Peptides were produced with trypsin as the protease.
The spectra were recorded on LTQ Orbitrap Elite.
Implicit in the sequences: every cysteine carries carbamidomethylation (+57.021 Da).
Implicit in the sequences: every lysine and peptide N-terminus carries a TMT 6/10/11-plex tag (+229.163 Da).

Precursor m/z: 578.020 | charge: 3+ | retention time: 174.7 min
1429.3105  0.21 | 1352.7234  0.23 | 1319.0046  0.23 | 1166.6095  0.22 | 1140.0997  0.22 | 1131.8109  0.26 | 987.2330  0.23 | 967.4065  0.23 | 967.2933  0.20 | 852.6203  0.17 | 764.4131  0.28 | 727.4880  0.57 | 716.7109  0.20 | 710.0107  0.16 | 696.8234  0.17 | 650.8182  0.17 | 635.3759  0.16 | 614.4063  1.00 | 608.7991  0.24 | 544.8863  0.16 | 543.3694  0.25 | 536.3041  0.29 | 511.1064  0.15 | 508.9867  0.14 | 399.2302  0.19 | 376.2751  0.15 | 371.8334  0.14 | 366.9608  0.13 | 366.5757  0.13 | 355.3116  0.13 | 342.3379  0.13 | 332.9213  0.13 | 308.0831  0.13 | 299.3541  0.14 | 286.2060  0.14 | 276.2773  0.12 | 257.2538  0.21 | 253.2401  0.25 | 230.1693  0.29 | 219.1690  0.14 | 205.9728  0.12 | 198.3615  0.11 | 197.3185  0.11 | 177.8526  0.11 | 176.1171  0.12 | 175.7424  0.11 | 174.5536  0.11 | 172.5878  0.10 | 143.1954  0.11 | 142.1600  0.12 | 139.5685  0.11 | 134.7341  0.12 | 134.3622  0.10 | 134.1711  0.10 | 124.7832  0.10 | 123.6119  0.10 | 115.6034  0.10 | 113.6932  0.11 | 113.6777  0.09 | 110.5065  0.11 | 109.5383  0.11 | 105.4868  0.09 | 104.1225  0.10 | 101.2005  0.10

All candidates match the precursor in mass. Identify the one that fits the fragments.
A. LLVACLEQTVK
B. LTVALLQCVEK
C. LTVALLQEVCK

C, LTVALLQEVCK. Matched b and y ions: 1 for A, 5 for B and 7 for C.

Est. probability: 0.99
Assignments:
- 230.17: cleaved tag
- 376.28: y1
- 536.30: y2
- 543.37: b3
- 614.41: b4
- 635.38: y3
- 727.49: b5
- 764.41: y4